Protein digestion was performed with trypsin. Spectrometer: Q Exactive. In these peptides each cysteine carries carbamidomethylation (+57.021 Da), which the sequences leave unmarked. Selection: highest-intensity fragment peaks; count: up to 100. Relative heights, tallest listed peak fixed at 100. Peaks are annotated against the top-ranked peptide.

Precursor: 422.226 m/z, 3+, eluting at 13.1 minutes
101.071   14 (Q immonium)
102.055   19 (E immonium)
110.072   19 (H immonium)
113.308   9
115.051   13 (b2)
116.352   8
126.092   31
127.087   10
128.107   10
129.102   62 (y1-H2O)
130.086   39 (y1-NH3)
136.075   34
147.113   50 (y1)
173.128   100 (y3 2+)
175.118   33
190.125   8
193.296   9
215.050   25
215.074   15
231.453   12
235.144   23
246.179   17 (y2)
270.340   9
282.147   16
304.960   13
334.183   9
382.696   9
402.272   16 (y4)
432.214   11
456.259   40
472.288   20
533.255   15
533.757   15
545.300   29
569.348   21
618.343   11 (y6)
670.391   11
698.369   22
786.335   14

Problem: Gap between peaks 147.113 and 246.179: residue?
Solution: The interval measures 99.066 and matches valine (V), residue mass 99.068.

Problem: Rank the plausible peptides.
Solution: GGPVHAQSEGVVK
Match probability: 0.99
Runners-up: none